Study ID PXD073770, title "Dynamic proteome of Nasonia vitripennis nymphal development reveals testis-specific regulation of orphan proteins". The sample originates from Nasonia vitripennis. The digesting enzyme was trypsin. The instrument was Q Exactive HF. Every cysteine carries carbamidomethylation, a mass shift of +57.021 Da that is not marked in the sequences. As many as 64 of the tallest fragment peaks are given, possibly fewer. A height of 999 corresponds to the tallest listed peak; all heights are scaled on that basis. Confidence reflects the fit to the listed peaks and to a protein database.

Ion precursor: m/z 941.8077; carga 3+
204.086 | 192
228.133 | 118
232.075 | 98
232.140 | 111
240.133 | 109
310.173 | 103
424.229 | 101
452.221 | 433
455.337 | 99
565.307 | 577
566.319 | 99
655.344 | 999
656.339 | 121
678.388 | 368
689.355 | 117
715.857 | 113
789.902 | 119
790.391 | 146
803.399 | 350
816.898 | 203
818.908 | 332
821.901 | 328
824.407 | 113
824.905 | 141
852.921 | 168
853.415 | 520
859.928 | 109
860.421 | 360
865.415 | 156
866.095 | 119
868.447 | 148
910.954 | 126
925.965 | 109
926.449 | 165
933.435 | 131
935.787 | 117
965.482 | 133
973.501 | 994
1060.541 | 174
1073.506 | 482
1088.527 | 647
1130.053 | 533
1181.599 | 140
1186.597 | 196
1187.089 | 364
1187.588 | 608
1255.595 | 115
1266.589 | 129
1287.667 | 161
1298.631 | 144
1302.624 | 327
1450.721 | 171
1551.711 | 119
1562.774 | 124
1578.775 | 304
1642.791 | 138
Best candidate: INSHLITDTVSPDKDVDGLNTINEGR (99%)
Modified residues: none
Formula: C118H195N35O45
Calculated mass: 2822.4046 Da
Explained intensity: 61%
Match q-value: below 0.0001
Measured neutral mass: 2822.401 Da
Annotated peaks: y(9) at 973.50; y(10) at 1088.53; y(11) at 1187.59; b(5) at 565.31; y(21)++ at 1130.05; y(20)++ at 1073.51; b(4) at 452.22; b(6) at 678.39; y(22)++ isotope at 1187.09; y(7) at 803.40; b(15)++ at 818.91; y(15)++ at 821.90; y(12) at 1302.62; y(22)++ at 1186.60; y(16)++ at 865.42; b(16)++ at 868.45; y(24)++ at 1298.63; b(11) at 1181.60; y(15) at 1642.79; y(18)++ at 965.48; y(24)+++ at 866.10; b(2) at 228.13; y(6) at 689.36; p-H2O+++ at 935.79; y(13)++ at 715.86; y(2) at 232.14; b(16)-NH3++ at 859.93; b(17)++ at 925.97; a(4) at 424.23